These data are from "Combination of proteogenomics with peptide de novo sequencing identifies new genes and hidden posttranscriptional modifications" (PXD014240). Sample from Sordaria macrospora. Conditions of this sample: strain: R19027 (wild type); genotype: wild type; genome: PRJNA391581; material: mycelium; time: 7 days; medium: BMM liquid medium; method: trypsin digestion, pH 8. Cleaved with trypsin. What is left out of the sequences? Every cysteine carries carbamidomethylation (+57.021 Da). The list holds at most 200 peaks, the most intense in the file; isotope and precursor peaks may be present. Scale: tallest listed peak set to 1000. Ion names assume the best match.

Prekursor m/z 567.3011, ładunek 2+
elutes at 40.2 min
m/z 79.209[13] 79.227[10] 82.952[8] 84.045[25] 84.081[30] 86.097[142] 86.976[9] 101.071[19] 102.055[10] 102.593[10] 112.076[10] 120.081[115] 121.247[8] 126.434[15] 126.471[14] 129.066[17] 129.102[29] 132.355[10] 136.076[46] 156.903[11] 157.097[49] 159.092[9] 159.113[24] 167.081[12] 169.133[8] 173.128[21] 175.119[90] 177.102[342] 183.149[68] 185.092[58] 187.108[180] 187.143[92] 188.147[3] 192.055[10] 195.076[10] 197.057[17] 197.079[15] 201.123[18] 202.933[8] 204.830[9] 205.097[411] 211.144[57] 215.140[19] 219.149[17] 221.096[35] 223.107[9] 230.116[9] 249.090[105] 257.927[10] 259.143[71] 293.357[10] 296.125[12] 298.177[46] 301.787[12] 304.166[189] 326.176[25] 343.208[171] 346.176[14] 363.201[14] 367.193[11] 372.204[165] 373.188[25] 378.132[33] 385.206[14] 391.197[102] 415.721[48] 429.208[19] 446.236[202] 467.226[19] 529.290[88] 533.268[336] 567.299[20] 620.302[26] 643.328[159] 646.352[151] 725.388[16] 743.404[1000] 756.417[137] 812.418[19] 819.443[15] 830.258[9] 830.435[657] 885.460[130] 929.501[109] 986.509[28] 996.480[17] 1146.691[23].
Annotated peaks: 175.12 is y(1); 446.24 is y(4); 533.27 is y(5); 646.35 is y(6); 743.40 is y(7); 372.20 is y(7)²⁺; 830.44 is y(8); 415.72 is y(8)²⁺; 929.50 is y(9); 205.10 is b(2); 304.17 is b(3); 391.20 is b(4); 429.21 is y(4)-NH3; 725.39 is y(7)-H2O; 363.20 is y(7)-H2O²⁺; 812.42 is y(8)-H2O; 373.19 is b(4)-H2O; 177.10 is a(2); 567.30 is precursor²⁺; 157.10 is int(SP-CO); 159.11 is int(VS-CO); 167.08 is int(SP-H2O); 173.13 is int(LS-CO); 183.15 is int(PL-CO); 185.09 is int(SP); 187.11 is int(VS); 201.12 is int(LS); 211.14 is int(PL); 298.18 is int(SPL); 385.21 is int(SPLS); 86.10 is imm(L/I); 120.08 is imm(F)
Proposed peptides:
1) GFVSPLSPSSR - confident, 99%
PTMs: none
Chemical formula: C50H80N14O16
Calculated monoisotopic mass: 1132.5877 Da
Mass error: -0.0 ppm
Matched intensity: 74%
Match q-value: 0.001
Species: Sordaria macrospora
Termini: one end was not made by the enzyme